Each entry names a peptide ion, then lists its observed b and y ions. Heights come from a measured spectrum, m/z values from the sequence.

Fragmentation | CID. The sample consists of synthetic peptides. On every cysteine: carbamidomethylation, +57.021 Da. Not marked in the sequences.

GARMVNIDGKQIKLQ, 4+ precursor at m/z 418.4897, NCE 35
```text
* x: 129.066, int: 1, label: b2
* x: 143.087, int: 1, label: b3++
* x: 147.076, int: 2, label: y1
* x: 194.631, int: 1, label: y3++
* x: 208.607, int: 1, label: b4++
* x: 251.173, int: 1, label: y4++
* x: 253.169, int: 1, label: y6+++
* x: 258.142, int: 14, label: b5++
* x: 260.160, int: 2, label: y2
* x: 272.176, int: 1, label: y7+++
* x: 285.167, int: 7, label: b3
* x: 310.519, int: 2, label: y8+++
* x: 315.163, int: 15, label: b6++
* x: 315.203, int: 15, label: y5++
* x: 348.187, int: 28, label: b10+++
* x: 348.213, int: 28, label: y9+++
* x: 371.705, int: 20, label: b7++
* x: 379.250, int: 3, label: y6++
* x: 388.255, int: 8, label: y3
* x: 407.761, int: 75, label: y7++
* x: 416.207, int: 1, label: b4
* x: 428.568, int: 1, label: b12+++
* x: 429.219, int: 9, label: b8++
* x: 457.729, int: 2, label: b9++
* x: 462.931, int: 1, label: y12+++
* x: 471.266, int: 1, label: b13+++
* x: 501.340, int: 10, label: y4
* x: 508.961, int: 9, label: b14+++
* x: 514.964, int: 49, label: y13+++
* x: 515.276, int: 49, label: b5
* x: 521.777, int: 76, label: b10++
* x: 521.816, int: 76, label: y9++
* x: 538.643, int: 1, label: y14+++
* x: 578.838, int: 100, label: y10++
* x: 585.806, int: 2, label: b11++
* x: 628.372, int: 4, label: y11++
* x: 629.319, int: 32, label: b6
* x: 629.398, int: 32, label: y5
* x: 642.348, int: 1, label: b12++
* x: 693.892, int: 1, label: y12++
* x: 706.396, int: 1, label: b13++
* x: 742.403, int: 1, label: b7
* x: 757.493, int: 1, label: y6
* x: 807.461, int: 1, label: y14++
* x: 814.515, int: 1, label: y7
* x: 857.430, int: 1, label: b8
* x: 914.451, int: 1, label: b9
* x: 929.541, int: 1, label: y8
* x: 1042.546, int: 1, label: b10
* x: 1042.625, int: 1, label: y9
```

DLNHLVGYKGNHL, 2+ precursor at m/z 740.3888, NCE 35
```text
* x: 229.118, int: 2, label: b2
* x: 269.161, int: 7, label: y2
* x: 343.161, int: 2, label: b3
* x: 366.195, int: 3, label: y6++
* x: 375.201, int: 2, label: b7++
* x: 383.204, int: 3, label: y3
* x: 394.706, int: 1, label: y7++
* x: 440.225, int: 13, label: y4
* x: 444.240, int: 1, label: y8++
* x: 480.220, int: 31, label: b4
* x: 549.291, int: 3, label: b10++
* x: 568.320, int: 19, label: y5
* x: 569.312, int: 33, label: y10++
* x: 593.304, int: 70, label: b5
* x: 606.312, int: 3, label: b11++
* x: 626.333, int: 32, label: y11++
* x: 674.841, int: 100, label: b12++
* x: 682.875, int: 65, label: y12++
* x: 692.373, int: 71, label: b6
* x: 731.383, int: 60, label: y6
* x: 749.394, int: 6, label: b7
* x: 788.405, int: 84, label: y7
* x: 887.473, int: 91, label: y8
* x: 912.457, int: 20, label: b8
* x: 1000.557, int: 37, label: y9
* x: 1040.552, int: 14, label: b9
* x: 1097.574, int: 3, label: b10
* x: 1137.616, int: 8, label: y10
* x: 1211.617, int: 12, label: b11
* x: 1251.659, int: 2, label: y11
* x: 1348.676, int: 1, label: b12
* x: 1364.743, int: 1, label: y12
```

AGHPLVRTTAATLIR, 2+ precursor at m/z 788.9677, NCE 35
```text
* x: 266.125, int: 35, label: b3
* x: 288.203, int: 8, label: y2
* x: 363.178, int: 5, label: b4
* x: 366.219, int: 4, label: b7++
* x: 373.232, int: 6, label: y7++
* x: 401.287, int: 13, label: y3
* x: 467.267, int: 10, label: b9++
* x: 476.262, int: 22, label: b5
* x: 502.335, int: 16, label: y4
* x: 502.785, int: 16, label: b10++
* x: 538.304, int: 21, label: b11++
* x: 551.341, int: 8, label: y10++
* x: 573.372, int: 16, label: y5
* x: 575.330, int: 50, label: b6
* x: 588.828, int: 60, label: b12++
* x: 644.409, int: 41, label: y6
* x: 645.370, int: 43, label: b13++
* x: 656.409, int: 100, label: y12++
* x: 724.938, int: 42, label: y13++
* x: 731.431, int: 33, label: b7
* x: 745.457, int: 45, label: y7
* x: 753.449, int: 71, label: y14++
* x: 832.479, int: 10, label: b8
* x: 846.504, int: 78, label: y8
* x: 933.526, int: 8, label: b9
* x: 1002.605, int: 5, label: y9
* x: 1004.564, int: 14, label: b10
* x: 1075.601, int: 24, label: b11
* x: 1101.674, int: 3, label: y10
* x: 1176.648, int: 15, label: b12
* x: 1214.758, int: 2, label: y11
* x: 1289.732, int: 44, label: b13
* x: 1311.811, int: 6, label: y12
* x: 1402.817, int: 94, label: b14
* x: 1448.870, int: 1, label: y13
```

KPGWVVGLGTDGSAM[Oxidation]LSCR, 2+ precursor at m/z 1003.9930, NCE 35
```text
* x: 422.182, int: 4, label: y3
* x: 469.256, int: 4, label: b4
* x: 498.287, int: 4, label: b10++
* x: 535.266, int: 6, label: y4
* x: 557.237, int: 7, label: y10++
* x: 568.324, int: 11, label: b5
* x: 584.311, int: 5, label: b12++
* x: 627.828, int: 3, label: b13++
* x: 642.290, int: 6, label: y12++
* x: 663.346, int: 12, label: b14++
* x: 667.393, int: 17, label: b6
* x: 670.800, int: 4, label: y13++
* x: 682.301, int: 5, label: y5
* x: 720.334, int: 7, label: y14++
* x: 724.414, int: 8, label: b7
* x: 736.864, int: 3, label: b15++
* x: 753.338, int: 6, label: y6
* x: 793.406, int: 7, label: b16++
* x: 836.922, int: 10, label: b17++
* x: 837.498, int: 23, label: b8
* x: 840.370, int: 16, label: y7
* x: 862.908, int: 9, label: y16++
* x: 891.419, int: 15, label: y17++
* x: 894.520, int: 16, label: b9
* x: 897.392, int: 100, label: y8
* x: 939.945, int: 48, label: y18++
* x: 995.567, int: 50, label: b10
* x: 1012.419, int: 4, label: y9
* x: 1110.594, int: 79, label: b11
* x: 1167.616, int: 7, label: b12
* x: 1170.488, int: 34, label: y11
* x: 1254.648, int: 9, label: b13
* x: 1283.572, int: 12, label: y12
* x: 1325.685, int: 5, label: b14
* x: 1340.593, int: 50, label: y13
* x: 1439.662, int: 21, label: y14
* x: 1472.720, int: 4, label: b15
* x: 1538.730, int: 6, label: y15
* x: 1585.804, int: 1, label: b16
* x: 1724.809, int: 7, label: y16
* x: 1781.831, int: 17, label: y17
* x: 1832.867, int: 4, label: b18
* x: 1878.884, int: 2, label: y18
```

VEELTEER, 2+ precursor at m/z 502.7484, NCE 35
```text
* x: 175.119, int: 2, label: y1
* x: 229.118, int: 43, label: b2
* x: 267.630, int: 1, label: y4++
* x: 304.162, int: 10, label: y2
* x: 324.172, int: 1, label: y5++
* x: 358.161, int: 17, label: b3
* x: 388.693, int: 1, label: y6++
* x: 433.204, int: 15, label: y3
* x: 453.214, int: 4, label: y7++
* x: 471.245, int: 17, label: b4
* x: 534.252, int: 38, label: y4
* x: 572.293, int: 5, label: b5
* x: 647.336, int: 27, label: y5
* x: 701.335, int: 3, label: b6
* x: 776.378, int: 100, label: y6
* x: 830.378, int: 2, label: b7
* x: 905.421, int: 5, label: y7
```

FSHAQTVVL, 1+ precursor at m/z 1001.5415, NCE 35
```text
* x: 372.167, int: 2, label: b3
* x: 443.204, int: 4, label: b4
* x: 559.345, int: 1, label: y5
* x: 571.262, int: 10, label: b5
* x: 630.382, int: 1, label: y6
* x: 672.310, int: 12, label: b6
* x: 767.441, int: 7, label: y7
* x: 771.378, int: 79, label: b7
* x: 854.473, int: 1, label: y8
* x: 870.447, int: 100, label: b8
```

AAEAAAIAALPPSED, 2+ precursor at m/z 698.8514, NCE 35
```text
* x: 263.087, int: 1, label: y2
* x: 272.124, int: 1, label: b3
* x: 343.161, int: 1, label: b4
* x: 350.119, int: 1, label: y3
* x: 414.198, int: 3, label: b5
* x: 447.172, int: 1, label: y4
* x: 485.235, int: 9, label: b6
* x: 544.225, int: 100, label: y5
* x: 598.320, int: 56, label: b7
* x: 657.309, int: 19, label: y6
* x: 669.357, int: 10, label: b8
* x: 728.346, int: 5, label: y7
* x: 740.394, int: 24, label: b9
* x: 799.383, int: 59, label: y8
* x: 853.478, int: 97, label: b10
* x: 912.467, int: 8, label: y9
* x: 950.531, int: 2, label: b11
* x: 983.504, int: 3, label: y10
* x: 1047.583, int: 1, label: b12
* x: 1054.542, int: 1, label: y11
* x: 1125.579, int: 1, label: y12
* x: 1134.615, int: 2, label: b13
* x: 1263.658, int: 1, label: b14
* x: 1325.658, int: 1, label: y14
```

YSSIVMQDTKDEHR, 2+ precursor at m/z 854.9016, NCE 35
```text
* x: 251.103, int: 2, label: b2
* x: 312.178, int: 21, label: y2
* x: 338.135, int: 3, label: b3
* x: 441.220, int: 33, label: y3
* x: 450.712, int: 2, label: y7++
* x: 451.219, int: 5, label: b4
* x: 550.287, int: 8, label: b5
* x: 556.247, int: 28, label: y4
* x: 577.282, int: 9, label: b10++
* x: 580.262, int: 12, label: y9++
* x: 629.796, int: 20, label: y10++
* x: 634.795, int: 4, label: b11++
* x: 681.328, int: 4, label: b6
* x: 684.342, int: 17, label: y5
* x: 686.338, int: 12, label: y11++
* x: 699.316, int: 3, label: b12++
* x: 729.854, int: 36, label: y12++
* x: 773.370, int: 23, label: y13++
* x: 785.390, int: 63, label: y6
* x: 809.386, int: 20, label: b7
* x: 900.417, int: 31, label: y7
* x: 924.413, int: 10, label: b8
* x: 1025.461, int: 2, label: b9
* x: 1028.476, int: 33, label: y8
* x: 1153.556, int: 9, label: b10
* x: 1159.516, int: 100, label: y9
* x: 1258.584, int: 40, label: y10
* x: 1268.583, int: 29, label: b11
* x: 1371.669, int: 4, label: y11
* x: 1397.625, int: 36, label: b12
* x: 1458.701, int: 1, label: y12
* x: 1534.684, int: 21, label: b13
```